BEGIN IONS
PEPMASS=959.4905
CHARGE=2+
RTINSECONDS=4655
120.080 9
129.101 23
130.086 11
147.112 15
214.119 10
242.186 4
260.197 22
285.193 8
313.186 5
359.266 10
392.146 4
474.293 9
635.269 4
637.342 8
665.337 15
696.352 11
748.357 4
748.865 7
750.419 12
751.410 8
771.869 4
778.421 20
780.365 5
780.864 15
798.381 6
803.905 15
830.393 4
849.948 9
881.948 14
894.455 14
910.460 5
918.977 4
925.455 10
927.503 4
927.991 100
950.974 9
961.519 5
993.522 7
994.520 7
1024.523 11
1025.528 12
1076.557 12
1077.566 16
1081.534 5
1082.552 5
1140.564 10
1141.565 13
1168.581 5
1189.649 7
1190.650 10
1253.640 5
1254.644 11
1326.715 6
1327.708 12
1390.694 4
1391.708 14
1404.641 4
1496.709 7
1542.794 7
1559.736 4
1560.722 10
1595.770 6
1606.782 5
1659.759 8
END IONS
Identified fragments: [(147.112, "y1"), (260.197, "y2"), (359.266, "y3"), (474.293, "y4"), (894.455, "y8"), (993.522, "y9"), (1140.564, "y10"), (1253.640, "y11"), (1390.694, "y12"), (214.119, "b3"), (313.186, "b4"), (665.337, "b7"), (778.421, "b8"), (925.455, "b9"), (1024.523, "b10"), (1081.534, "b11"), (1168.581, "b12"), (780.365, "b15²⁺"), (130.086, "y1-NH3"), (242.186, "y2-H2O"), (1076.557, "y10-CH4SO"), (1189.649, "y11-CH4SO"), (129.101, "a2"), (285.193, "a4"), (637.342, "a7"), (950.974, "precursor-NH3²⁺"), (392.146, "int. FED"), (120.080, "immonium F"), (994.520, "y9 isotope"), (1025.528, "b10 isotope"), (1077.566, "y10-CH4SO isotope"), (1141.565, "y10 isotope"), (1190.650, "y11-CH4SO isotope")]
Candidate: GVGVSQHIM[+15.9949]VGSFEDVLK
How sure: 99%
Mods: oxidation on M9; Molecular formula: C84H136N22O27S; Monoisotopic mass: 1916.9666 Da; Cleavages seen: 13 of 17; From protein: Protein TIC 22, chloroplastic (TIC22, Q9ZST9); Position in protein: 203-220; Organism: Pisum sativum; Measured neutral mass: 1916.966 Da

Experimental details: Source species: Lathyrus oleraceus. Experimental condition: material: chloroplast membrane fraction; extract: sucrose gradient membrane fraction, in-gel tryptic digest. The digestion used trypsin. The instrument used was Orbitrap Eclipse.